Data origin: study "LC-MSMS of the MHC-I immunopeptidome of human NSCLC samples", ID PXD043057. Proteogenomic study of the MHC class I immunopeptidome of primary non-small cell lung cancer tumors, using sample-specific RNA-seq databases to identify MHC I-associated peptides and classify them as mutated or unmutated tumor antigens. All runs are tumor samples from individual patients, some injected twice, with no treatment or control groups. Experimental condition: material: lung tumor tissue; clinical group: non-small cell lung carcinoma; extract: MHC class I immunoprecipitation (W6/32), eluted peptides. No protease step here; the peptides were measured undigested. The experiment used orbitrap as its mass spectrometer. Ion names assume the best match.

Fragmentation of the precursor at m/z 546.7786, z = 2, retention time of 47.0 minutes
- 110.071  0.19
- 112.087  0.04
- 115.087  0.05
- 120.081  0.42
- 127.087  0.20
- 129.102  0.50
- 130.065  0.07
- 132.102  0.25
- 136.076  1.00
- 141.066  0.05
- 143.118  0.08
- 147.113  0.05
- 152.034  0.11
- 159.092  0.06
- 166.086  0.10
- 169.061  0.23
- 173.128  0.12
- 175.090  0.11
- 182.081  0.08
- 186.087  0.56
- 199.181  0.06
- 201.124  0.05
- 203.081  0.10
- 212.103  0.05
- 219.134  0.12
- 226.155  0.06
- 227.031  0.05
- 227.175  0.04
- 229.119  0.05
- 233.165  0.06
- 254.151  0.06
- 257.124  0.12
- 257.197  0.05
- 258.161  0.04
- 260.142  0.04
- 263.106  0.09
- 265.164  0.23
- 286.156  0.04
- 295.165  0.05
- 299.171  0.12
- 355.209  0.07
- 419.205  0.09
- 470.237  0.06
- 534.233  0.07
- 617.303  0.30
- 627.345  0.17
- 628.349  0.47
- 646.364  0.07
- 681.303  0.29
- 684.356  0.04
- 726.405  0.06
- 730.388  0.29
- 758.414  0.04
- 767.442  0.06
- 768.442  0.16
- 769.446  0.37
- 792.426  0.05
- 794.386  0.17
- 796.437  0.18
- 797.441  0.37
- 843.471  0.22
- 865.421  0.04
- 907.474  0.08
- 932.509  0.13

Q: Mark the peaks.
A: 112.087 [imm(R-17)], 120.081 [imm(F)], 169.061 [b2-17], 186.087 [b2], 263.106 [y2], 299.171 [b3], 355.209 [y3-64], 419.205 [y3], 470.237 [y4-64], 534.233 [y4], 617.303 [y5-64], 681.303 [y5], 730.388 [y6-64], 794.386 [y6], 843.471 [y7-64], 907.474 [y7]

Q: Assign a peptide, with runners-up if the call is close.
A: GQLLFDRPM[Oxidation] (98%)

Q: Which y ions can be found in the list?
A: y2, y3, y4, y5, y6 and y7.

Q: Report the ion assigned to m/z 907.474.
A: The ion y7 accounts for m/z 907.474: the last 7 residues (LLFDRPM), charge 1+.

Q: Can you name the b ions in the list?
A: b2 and b3.

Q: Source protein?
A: Heterogeneous nuclear ribonucleoprotein M (HNRNPM, P52272), residues 266 to 274.